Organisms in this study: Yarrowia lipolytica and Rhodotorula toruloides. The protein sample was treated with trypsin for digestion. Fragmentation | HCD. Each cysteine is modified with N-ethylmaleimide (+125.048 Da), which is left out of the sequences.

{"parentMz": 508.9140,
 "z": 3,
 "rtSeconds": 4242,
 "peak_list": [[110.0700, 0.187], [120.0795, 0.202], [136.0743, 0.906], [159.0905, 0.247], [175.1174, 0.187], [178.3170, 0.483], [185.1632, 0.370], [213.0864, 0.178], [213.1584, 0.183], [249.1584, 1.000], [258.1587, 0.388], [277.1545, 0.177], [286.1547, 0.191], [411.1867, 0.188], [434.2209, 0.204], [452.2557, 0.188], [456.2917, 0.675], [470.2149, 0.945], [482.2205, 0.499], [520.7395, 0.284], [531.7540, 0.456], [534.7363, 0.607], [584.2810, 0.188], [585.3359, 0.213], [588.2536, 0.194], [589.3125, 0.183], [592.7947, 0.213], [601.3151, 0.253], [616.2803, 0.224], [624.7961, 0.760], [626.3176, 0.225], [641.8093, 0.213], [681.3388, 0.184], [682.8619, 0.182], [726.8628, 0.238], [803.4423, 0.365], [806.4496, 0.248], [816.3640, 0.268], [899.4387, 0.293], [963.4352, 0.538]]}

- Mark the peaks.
  175.1174 y1 +R, 588.2536 y4 +EHM(+15.99), 816.3640 y6 +EV, 963.4352 y7 +F, 482.2205 y7++, 531.7540 y8++ +V, 624.7961 y9++ +W, 681.3388 y10++ +L, 277.1545 b2 +YL, 899.4387 y7-CH4SO, 592.7947 y9-CH4SO++, 616.2803 y9-NH3++, 249.1584 a2, 258.1587 internal-WV-CO, 286.1547 internal-WV, 110.0700 Imm-H, 120.0795 Imm-F, 136.0743 Imm-Y, 159.0905 Imm-W

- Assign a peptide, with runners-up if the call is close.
  YLWVFEVEHM(+15.99)R (confidence 99%)